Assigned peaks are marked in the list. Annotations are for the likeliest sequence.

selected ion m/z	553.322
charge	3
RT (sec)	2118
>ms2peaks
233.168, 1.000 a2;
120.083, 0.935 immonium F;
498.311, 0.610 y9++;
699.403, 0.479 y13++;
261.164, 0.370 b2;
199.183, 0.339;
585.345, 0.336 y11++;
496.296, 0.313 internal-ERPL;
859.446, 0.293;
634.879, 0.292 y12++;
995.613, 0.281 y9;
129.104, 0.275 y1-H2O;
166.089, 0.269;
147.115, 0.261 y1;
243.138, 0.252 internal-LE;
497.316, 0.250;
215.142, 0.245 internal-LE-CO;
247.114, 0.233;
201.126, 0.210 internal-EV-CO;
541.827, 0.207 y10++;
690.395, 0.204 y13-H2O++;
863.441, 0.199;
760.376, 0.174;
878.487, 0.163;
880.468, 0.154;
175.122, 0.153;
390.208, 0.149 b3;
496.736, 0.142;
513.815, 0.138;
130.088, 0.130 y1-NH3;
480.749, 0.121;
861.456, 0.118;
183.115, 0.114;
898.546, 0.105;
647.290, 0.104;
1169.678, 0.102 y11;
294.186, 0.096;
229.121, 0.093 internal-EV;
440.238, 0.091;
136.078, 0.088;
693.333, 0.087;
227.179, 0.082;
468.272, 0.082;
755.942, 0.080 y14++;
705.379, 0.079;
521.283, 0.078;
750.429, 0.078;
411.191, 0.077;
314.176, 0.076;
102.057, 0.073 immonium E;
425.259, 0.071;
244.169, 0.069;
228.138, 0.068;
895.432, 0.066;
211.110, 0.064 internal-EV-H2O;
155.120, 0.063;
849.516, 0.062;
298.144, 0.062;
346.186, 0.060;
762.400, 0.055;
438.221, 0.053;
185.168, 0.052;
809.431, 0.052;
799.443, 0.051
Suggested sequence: FLEVSSPGAERPLKK
Chance of being right: 0.99
Not ruled out: nothing close
Matched intensity: 59%; Precursor neutral mass: 1656.944 Da; Termini: one end was not made by the enzyme

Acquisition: Conditions of this sample: material: bacterial cells; medium: meat simulation medium; time: exponential growth phase. The digesting enzyme was trypsin. MS/MS on Q Exactive HF-X, fragmentation by HCD.